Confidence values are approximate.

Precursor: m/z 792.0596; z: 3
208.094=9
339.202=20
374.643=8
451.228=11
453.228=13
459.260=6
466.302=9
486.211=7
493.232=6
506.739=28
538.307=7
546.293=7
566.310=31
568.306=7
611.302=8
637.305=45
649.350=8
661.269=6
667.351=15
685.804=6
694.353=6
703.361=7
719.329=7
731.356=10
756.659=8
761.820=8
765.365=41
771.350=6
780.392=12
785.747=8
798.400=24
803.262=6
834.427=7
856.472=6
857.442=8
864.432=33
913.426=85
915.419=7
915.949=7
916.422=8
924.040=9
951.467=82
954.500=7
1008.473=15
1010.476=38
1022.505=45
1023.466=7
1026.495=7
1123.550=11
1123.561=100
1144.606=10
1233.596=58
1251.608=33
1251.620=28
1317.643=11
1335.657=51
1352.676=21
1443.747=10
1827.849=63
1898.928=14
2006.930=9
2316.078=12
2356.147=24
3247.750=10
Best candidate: HLMALTMDPLQTASVQWFER (confidence 99%)
PTMs: none
Error: -1.7 ppm
Share of listed intensity explained: 62%
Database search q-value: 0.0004
Observed mass: 2373.157 Da
Stretches of unproven order: H1-A4, F18-R20
Peak identities:
| m/z | ion |
|---|---|
| 1123.561 | b10 |
| 913.426 | b8 |
| 951.467 | y7 |
| 1233.596 | b11-H2O |
| 1022.505 | y8 |
| 637.305 | y4 |
| 765.365 | y5 |
| 1010.476 | b9 |
| 864.432 | y6 |
| 1251.608 | y10 |
| 566.310 | b5 |
| 1251.620 | b11 |
| 798.400 | b7 |
| 1352.676 | b12 |
| 339.202 | int. PLQ |
| 667.351 | b6 |
| 453.228 | b4 |
| 780.392 | b7-H2O |
| 1123.550 | y9 |
| 451.228 | y3 |
| 1443.747 | y12-H2O |
| 649.350 | b6-H2O |

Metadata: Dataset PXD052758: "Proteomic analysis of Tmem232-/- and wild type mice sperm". Origin (species): Mus musculus. Experimental condition: material: sperm from caudal epididymis; time: 8 weeks old; multiplexed genotypes: Tmem232 knockout and wild type. Digestion was done with trypsin. Measured on timsTOF Pro. Processing: isotope clusters collapsed and converted to charge 1; other peaks left as measured.